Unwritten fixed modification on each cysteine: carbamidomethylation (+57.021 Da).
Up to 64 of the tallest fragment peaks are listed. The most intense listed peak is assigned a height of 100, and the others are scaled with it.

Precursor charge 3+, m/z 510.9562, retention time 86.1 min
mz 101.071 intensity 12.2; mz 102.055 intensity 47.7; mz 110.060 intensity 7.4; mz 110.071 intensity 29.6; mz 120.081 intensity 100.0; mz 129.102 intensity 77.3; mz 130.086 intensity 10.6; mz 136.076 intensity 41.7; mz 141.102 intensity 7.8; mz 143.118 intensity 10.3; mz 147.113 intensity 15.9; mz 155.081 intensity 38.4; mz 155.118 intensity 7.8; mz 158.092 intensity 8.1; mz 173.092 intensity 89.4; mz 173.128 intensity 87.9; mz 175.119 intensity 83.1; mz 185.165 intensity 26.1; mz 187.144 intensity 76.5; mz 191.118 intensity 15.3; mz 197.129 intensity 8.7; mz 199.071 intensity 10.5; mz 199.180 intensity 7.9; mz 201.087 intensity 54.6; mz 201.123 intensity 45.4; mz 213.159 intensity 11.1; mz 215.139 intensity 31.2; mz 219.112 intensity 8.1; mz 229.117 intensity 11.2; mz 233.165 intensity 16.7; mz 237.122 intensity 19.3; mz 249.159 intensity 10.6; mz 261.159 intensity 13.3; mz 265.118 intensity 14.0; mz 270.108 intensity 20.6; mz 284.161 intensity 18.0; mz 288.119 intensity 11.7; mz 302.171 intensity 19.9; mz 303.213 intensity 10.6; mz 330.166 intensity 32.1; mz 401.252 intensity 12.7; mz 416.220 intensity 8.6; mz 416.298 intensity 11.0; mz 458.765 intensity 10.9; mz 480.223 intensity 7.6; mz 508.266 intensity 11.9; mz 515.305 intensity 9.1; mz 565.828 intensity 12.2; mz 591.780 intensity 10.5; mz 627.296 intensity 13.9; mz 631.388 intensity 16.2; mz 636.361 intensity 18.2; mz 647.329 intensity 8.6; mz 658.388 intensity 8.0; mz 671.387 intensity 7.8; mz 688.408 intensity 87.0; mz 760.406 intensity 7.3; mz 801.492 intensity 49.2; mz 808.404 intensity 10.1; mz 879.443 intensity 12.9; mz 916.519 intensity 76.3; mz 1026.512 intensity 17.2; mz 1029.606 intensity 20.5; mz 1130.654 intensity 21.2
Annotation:
y1 175.119
y2 303.213
y3 416.298
y5 631.388
y6 688.408
y7 801.492
y7²⁺ 401.252
y8 916.519
y8²⁺ 458.765
y9 1029.606
y9²⁺ 515.305
y10 1130.654
y10²⁺ 565.828
b2 201.087
b3 288.119
y1-NH3 158.092
y6-NH3 671.387
b3-H2O 270.108
a2 173.092
internal SIT-H2O 284.161
internal SIT 302.171
internal ESI 330.166
immonium Q 101.071
immonium E 102.055
Best candidate: AESITLDLGSQIKR
Confidence: 0.99
Monoisotopic mass: 1529.8413 Da
Precursor error: +3.6 ppm
Intensity explained: 45%
Bonds covered: 11 of 13
Taxon: Homo sapiens
Precursor neutral mass: 1529.847 Da
Order not shown by the fragments: A1-E2, S10-Q11

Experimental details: Material from Homo sapiens was analysed. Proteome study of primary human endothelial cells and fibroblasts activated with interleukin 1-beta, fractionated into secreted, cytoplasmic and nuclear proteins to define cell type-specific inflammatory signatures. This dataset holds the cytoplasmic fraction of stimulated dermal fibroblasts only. Cleavage enzyme: trypsin. Frag. method: HCD.